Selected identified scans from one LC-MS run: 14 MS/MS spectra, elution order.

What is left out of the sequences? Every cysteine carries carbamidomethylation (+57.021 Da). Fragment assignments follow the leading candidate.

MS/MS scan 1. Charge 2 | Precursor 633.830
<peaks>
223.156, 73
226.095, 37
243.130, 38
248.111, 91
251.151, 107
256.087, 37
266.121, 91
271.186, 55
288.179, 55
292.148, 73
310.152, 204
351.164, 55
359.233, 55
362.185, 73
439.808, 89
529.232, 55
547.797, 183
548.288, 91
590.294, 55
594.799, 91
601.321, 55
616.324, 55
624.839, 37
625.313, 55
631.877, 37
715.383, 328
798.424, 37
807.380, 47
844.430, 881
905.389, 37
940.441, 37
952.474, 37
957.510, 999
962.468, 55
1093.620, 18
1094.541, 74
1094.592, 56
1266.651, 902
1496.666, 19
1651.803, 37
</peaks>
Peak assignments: 359.23 = y3 +AIR, 715.38 = y6 +NNQ, 844.43 = y7 +E, 957.51 = y8 +L, 547.80 = y9(2+) +H, 310.15 = b3 +ATH, 625.31 = precursor-17(2+), 1266.65 = precursor, 223.16 = internal-HL-28, 251.15 = internal-HL
Potential peptides:
1) ATHLENNQAIR [near certain]

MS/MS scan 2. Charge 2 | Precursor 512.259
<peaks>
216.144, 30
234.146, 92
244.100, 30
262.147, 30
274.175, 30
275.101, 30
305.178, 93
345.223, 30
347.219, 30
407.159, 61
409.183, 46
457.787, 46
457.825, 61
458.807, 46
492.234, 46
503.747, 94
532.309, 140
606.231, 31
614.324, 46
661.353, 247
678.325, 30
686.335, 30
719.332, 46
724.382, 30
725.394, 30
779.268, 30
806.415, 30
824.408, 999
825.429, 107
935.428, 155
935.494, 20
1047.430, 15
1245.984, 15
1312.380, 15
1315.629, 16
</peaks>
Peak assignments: 234.15 = y2 +SK, 305.18 = y3 +A, 532.31 = y5 +NI, 661.35 = y6 +E, 824.41 = y7 +Y, 719.33 = b6, 806.42 = y7-18, 935.43 = y8-17, 503.75 = precursor-17(2+)
Potential peptides:
1) AQYENIASK [near certain]

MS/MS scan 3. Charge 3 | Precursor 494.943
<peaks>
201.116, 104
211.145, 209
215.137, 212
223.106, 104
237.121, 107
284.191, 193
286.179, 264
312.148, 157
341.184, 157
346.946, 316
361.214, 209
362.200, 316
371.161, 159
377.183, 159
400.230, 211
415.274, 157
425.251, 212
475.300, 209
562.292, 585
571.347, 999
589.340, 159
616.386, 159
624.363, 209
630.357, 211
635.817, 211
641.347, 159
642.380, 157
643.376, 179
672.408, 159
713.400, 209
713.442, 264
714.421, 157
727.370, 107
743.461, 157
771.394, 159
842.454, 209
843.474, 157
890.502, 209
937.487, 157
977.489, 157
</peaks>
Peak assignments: 361.21 = y3 +VDK, 571.35 = y5 +PL, 286.18 = y5(2+), 642.38 = y6 +A, 842.45 = y8 +EA, 624.36 = y6-18
Potential peptides:
1) IGTGLAQEAAPLVDK [very likely]

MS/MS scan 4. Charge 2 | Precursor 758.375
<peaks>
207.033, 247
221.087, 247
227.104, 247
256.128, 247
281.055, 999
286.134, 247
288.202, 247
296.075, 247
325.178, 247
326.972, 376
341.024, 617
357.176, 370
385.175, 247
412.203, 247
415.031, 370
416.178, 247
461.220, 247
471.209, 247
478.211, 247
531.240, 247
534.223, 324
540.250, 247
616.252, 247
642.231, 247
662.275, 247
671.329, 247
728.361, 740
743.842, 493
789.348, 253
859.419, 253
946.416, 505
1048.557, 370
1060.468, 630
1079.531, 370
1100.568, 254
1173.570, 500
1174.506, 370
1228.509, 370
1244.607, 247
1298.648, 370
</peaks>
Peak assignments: 671.33 = y5, 728.36 = y6 +G, 946.42 = y8 +SM, 1060.47 = y9 +N, 1244.61 = y11 +AL, 1079.53 = b11
Potential peptides:
1) TGLALNSMGPHFDR [very likely]

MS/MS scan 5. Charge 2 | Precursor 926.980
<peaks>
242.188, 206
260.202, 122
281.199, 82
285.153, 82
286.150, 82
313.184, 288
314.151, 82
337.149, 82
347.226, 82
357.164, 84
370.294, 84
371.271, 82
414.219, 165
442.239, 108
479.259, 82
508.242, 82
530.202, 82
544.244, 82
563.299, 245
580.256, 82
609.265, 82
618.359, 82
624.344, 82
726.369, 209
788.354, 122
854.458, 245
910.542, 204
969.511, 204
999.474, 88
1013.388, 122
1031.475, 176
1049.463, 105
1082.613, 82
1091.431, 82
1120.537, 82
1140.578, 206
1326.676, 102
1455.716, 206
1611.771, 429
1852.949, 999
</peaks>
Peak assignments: 347.23 = y3 +SLK, 563.30 = y5 +SE, 726.37 = y6 +Y, 854.46 = y7 +K, 1611.77 = y14, 242.19 = b2 +LK, 281.20 = b3-18, 624.34 = b6-18, 1852.95 = precursor, 508.24 = internal-KYSE
Potential peptides:
1) LKGVEDELDKYSESLK [very likely]

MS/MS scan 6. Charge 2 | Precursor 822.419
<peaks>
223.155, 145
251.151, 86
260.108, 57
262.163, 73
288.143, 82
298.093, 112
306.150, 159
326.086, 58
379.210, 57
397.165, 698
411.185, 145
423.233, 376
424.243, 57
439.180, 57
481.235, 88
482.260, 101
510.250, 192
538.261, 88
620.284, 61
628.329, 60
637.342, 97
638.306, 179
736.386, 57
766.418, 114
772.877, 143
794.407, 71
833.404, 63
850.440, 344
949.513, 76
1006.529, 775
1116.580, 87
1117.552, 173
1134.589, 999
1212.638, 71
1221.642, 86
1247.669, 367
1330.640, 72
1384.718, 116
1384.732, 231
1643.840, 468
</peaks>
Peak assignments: 423.23 = y3 +FTR, 538.26 = y4 +D, 637.34 = y5 +V, 736.39 = y6 +V, 850.44 = y7 +N, 949.51 = y8 +V, 1006.53 = y9 +G, 1134.59 = y10 +Q, 1247.67 = y11 +L, 1384.73 = y12 +H, 772.88 = y13(2+) +C, 260.11 = b2 +VC, 397.17 = b3 +H, 510.25 = b4 +L, 638.31 = b5 +Q, 794.41 = b7 +GV, 833.40 = y7-17, 1116.58 = y10-18, 1117.55 = y10-17, 1643.84 = precursor, 223.16 = internal-HL-28, 251.15 = internal-HL, 379.21 = internal-HLQ
Potential peptides:
1) VCHLQGVNVVDFTR [near certain]

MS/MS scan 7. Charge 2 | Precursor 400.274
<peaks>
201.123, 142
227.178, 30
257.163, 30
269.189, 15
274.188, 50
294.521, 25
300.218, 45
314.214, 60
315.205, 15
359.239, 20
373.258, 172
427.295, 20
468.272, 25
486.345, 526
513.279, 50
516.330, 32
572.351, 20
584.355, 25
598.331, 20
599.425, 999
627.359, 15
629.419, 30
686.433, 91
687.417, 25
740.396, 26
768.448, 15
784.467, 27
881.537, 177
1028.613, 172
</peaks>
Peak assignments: 274.19 = y2 +VR, 373.26 = y3 +V, 486.35 = y4 +L, 599.43 = y5 +I, 300.22 = y5(2+), 201.12 = b2 +SL, 314.21 = b3 +I, 427.30 = b4 +L, 257.16 = y2-17, 227.18 = internal-LI
Potential peptides:
1) SLILVVR [near certain]

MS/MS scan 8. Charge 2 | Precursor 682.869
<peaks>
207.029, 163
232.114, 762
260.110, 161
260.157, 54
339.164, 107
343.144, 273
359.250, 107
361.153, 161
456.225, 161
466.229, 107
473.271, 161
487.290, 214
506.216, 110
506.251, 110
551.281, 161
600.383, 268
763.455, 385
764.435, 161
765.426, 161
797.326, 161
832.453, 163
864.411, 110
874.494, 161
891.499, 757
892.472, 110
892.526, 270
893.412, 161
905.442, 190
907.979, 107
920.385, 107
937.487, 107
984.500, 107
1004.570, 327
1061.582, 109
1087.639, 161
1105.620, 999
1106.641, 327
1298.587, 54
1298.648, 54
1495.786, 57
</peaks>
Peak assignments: 487.29 = y4, 600.38 = y5 +I, 763.46 = y6 +Y, 891.50 = y7 +Q, 1004.57 = y8 +I, 1105.62 = y9 +T, 260.11 = b2 +CV, 361.15 = b3 +T, 874.49 = y7-17, 1087.64 = y9-18, 343.14 = b3-18, 456.23 = b4-18, 232.11 = a2
Potential peptides:
1) CVTIQYIQAIR [near certain]

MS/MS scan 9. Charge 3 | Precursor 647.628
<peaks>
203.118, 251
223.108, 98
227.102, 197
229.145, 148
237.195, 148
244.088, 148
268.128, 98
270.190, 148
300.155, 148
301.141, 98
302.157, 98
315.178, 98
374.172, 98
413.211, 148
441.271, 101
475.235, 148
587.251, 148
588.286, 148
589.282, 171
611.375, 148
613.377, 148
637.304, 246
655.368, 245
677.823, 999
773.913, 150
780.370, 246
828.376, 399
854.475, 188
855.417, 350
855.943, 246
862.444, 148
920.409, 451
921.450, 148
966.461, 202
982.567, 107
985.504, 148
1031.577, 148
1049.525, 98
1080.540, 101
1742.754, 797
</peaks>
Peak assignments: 637.30 = y5, 677.82 = y10(2+), 828.38 = y12(2+) +WD, 1742.75 = y13 +S, 920.41 = y14(2+) +P, 587.25 = b5, 268.13 = b3-18
Potential peptides:
1) TPSWDPYRDWYQGNR [very likely]

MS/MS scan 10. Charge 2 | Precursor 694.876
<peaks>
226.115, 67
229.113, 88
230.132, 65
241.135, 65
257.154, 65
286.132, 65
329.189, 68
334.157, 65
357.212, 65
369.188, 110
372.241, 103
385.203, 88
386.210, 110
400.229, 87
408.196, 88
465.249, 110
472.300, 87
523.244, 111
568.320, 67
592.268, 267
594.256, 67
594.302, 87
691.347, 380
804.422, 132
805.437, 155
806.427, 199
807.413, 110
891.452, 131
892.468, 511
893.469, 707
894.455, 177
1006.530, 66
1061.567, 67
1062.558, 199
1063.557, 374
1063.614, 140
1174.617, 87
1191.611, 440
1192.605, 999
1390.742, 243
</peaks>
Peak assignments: 592.27 = y5, 691.35 = y6 +V, 804.42 = y7 +I, 891.45 = y8 +S, 1061.57 = y10 +GL, 385.20 = b4, 357.21 = a4
Potential peptides:
1) VVEGLSIVANMEK [very likely]

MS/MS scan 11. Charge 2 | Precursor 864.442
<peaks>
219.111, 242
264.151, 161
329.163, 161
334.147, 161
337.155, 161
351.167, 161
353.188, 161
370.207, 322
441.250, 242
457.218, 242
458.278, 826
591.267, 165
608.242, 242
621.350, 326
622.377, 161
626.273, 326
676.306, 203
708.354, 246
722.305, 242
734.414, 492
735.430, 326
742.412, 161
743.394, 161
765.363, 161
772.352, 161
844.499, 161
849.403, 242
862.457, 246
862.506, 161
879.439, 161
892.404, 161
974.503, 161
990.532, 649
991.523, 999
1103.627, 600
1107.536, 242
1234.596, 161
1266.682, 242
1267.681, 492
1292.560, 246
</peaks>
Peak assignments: 458.28 = y4, 734.41 = y6 +LY, 990.53 = y8 +QQ, 1103.63 = y9 +I, 1266.68 = y10 +Y, 219.11 = b2 +FA, 1107.54 = b9, 441.25 = y4-17, 608.24 = b5-17, 370.21 = internal-IQQ
Potential peptides:
1) FADQYIQQLYPSVR [near certain]

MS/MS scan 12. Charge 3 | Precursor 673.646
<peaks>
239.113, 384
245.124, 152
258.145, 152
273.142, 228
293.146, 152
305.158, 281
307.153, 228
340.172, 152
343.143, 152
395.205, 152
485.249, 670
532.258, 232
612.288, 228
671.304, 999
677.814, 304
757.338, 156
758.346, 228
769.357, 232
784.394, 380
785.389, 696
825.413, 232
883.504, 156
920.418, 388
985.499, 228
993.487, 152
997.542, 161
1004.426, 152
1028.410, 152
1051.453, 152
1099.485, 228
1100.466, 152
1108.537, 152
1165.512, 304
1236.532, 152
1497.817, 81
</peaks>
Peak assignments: 485.25 = y3 +YFR, 671.30 = y5 +AD, 784.39 = y6 +I, 1099.49 = y9 +DEA, 920.42 = b8, 305.16 = y2-17
Potential peptides:
1) AFTHTAQYDEAIADYFR [very likely]

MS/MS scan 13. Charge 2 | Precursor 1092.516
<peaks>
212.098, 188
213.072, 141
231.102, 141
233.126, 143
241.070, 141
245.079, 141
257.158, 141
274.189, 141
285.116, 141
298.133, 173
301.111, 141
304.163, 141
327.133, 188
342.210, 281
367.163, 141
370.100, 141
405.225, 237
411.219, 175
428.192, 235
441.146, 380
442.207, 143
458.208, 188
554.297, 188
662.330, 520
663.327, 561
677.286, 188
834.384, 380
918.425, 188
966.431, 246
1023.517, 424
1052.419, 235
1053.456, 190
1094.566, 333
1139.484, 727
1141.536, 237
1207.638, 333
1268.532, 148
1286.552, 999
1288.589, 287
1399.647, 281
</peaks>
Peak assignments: 274.19 = y2 +VR, 405.23 = y3 +M, 662.33 = y6 +AGE, 834.38 = y8 +GD, 1139.48 = y11 +SSM, 1286.55 = y12 +F, 1399.65 = y13 +I, 257.16 = y2-17, 1268.53 = y12-18
Potential peptides:
1) ILDVTENIFSSMGDAGEMVR [very likely]

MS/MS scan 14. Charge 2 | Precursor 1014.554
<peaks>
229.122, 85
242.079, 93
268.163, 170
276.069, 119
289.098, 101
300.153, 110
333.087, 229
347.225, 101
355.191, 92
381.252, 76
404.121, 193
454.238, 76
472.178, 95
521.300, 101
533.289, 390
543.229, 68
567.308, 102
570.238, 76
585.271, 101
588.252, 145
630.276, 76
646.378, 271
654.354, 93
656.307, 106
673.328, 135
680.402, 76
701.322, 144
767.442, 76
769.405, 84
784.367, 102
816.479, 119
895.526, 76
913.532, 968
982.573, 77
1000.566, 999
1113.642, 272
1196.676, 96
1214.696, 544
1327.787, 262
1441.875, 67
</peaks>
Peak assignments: 347.23 = y3 +LSK, 533.29 = y5 +GE, 646.38 = y6 +L, 816.48 = y8 +GL, 913.53 = y9 +P, 1000.57 = y10 +S, 1113.64 = y11 +I, 1214.70 = y12 +T, 1327.79 = y13 +L, 588.25 = b6, 701.32 = b7 +L, 895.53 = y9-18, 982.57 = y10-18, 1196.68 = y12-18, 570.24 = b6-18, 673.33 = a7, 268.16 = internal-PGL, 300.15 = internal-LGE, 333.09 = internal-GCD, 404.12 = internal-AGCD, 567.31 = internal-PGLLGE
Potential peptides:
1) ALAGCDLLTISPGLLGELSK [near certain]

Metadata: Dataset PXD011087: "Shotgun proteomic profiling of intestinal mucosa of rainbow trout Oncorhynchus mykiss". Species of origin: Oncorhynchus mykiss. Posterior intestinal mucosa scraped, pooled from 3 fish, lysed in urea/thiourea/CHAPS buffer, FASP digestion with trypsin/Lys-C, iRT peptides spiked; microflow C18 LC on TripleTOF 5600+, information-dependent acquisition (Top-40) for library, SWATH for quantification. Recorded for this sample: material: posterior intestinal mucosa; treatment: mock exposure (sterile tryptic soya broth); time: 3 days post exposure; extract: FASP tryptic digest. The enzyme used for digestion was trypsin. The instrument used was TripleTOF 5600.